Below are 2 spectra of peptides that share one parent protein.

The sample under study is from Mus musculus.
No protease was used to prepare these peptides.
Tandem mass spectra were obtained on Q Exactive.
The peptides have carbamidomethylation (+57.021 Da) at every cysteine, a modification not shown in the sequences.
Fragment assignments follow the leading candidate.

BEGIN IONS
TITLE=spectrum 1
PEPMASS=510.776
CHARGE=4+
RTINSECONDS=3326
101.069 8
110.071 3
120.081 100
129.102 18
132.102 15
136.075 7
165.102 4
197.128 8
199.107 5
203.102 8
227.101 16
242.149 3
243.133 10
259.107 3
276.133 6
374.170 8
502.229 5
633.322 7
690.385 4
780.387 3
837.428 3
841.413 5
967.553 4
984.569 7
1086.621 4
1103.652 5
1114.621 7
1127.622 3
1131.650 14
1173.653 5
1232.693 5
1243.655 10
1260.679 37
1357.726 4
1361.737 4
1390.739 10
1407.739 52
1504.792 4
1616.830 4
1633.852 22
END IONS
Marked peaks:
132.102  y1
633.322  y5
780.387  y6
129.102  b2++
984.569  b9
1131.650  b10
1260.679  b11
1407.739  b12
1504.792  b13
1633.852  b14
242.149  y2-H2O
243.133  y2-NH3
967.553  b9-NH3
1114.621  b10-NH3
1243.655  b11-NH3
1390.739  b12-NH3
1616.830  b14-NH3
1103.652  a10
1232.693  a11
199.107  int PE-CO
227.101  int PE
276.133  int FQ
374.170  int EFP
502.229  int PEFQ
101.069  imm Q
120.081  imm F
Ranked matches:
- KKLTGKDVNFEFPEFQL, near certain, 99%

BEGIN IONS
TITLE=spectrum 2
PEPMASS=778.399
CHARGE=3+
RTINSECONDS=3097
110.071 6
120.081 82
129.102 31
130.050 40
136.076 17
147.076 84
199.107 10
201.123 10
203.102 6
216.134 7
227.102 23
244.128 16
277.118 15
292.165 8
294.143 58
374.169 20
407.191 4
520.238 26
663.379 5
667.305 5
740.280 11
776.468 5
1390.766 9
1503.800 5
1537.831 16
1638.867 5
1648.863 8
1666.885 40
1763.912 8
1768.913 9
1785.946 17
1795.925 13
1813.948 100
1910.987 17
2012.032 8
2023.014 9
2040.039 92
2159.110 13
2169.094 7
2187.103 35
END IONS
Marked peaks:
147.076  y1
294.143  y2
520.238  y4
667.305  y5
244.128  b3
407.191  b4
663.379  b6
776.468  b7
1390.766  b13
1537.831  b14
1666.885  b15
1813.948  b16
1910.987  b17
2040.039  b18
2187.103  b19
130.050  y1-NH3
277.118  y2-NH3
1648.863  b15-H2O
1795.925  b16-H2O
2023.014  b18-NH3
2169.094  b19-H2O
216.134  a3
1785.946  a16
2012.032  a18
2159.110  a19
199.107  int PE-CO
227.102  int PE
292.165  int YK
374.169  int EFP
120.081  imm F
136.076  imm Y
Ranked matches:
- SGVYKKLTGKDVNFEFPEFQ, near certain, 99%

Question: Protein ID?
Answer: Small ribosomal subunit protein eS7 (Rps7, P62082).

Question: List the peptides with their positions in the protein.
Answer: SGVYKKLTGKDVNFEFPEFQ (174-193), KKLTGKDVNFEFPEFQL (178-194).

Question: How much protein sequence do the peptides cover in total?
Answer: Sequence coverage: 21/194 residues, 11%.